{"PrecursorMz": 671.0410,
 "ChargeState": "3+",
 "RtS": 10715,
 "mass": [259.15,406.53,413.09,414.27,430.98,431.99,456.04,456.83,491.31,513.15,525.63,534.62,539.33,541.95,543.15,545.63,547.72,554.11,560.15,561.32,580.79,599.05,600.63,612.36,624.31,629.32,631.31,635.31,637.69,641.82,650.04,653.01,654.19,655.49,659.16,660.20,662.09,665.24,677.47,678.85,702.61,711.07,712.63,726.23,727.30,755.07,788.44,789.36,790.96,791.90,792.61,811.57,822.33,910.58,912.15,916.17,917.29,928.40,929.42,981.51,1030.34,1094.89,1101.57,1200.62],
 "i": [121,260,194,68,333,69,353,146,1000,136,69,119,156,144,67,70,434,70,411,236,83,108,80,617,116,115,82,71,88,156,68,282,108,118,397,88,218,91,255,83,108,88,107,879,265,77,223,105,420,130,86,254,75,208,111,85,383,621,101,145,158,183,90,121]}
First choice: (tmt)-IQQLVVALEEVEQFH, very strong
Molecular formula: C89[13C]4H148N21[15N]O27
Calculated mass: 2010.0989 Da
Mass error: +1.1 ppm
Matched intensity: 58%
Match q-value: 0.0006
Source protein: WASH complex subunit 5 (PAPYR_7328, A0ABQ8UDC0)
Precursor neutral mass: 2010.101 Da
Fragment matches: 413.09 (y(3)-H2O), 414.27 (y(3)-H2O M+1), 430.98 (y(3)), 431.99 (y(3) M+1), 491.31 (b(7)^2+), 547.72 (b(8)^2+), 560.15 (y(4)), 600.63 (y(10)^2+), 612.36 (b(9)^2+), 659.16 (y(5)), 660.20 (y(5) M+1), 665.24 (prec-H2O^3+), 726.23 (b(11)^2+), 788.44 (y(6)), 789.36 (y(6) M+1), 790.96 (b(12)^2+), 811.57 (b(5)), 910.58 (b(6)), 917.29 (y(7)), 928.40 (b(14)^2+), 981.51 (b(7)), 1030.34 (y(8)), 1101.57 (y(9)), 1200.62 (y(10))

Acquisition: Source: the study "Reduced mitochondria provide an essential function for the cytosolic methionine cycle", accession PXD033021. The sample was sourced from Paratrimastix pyriformis. Experimental condition: material: cells; tmt channels: differential centrifugation subcellular fractions (LOPIT). Peptides were generated by digestion with trypsin. Setup: Orbitrap Fusion, CID. MS2 resolution: low (0.5 m/z tolerance).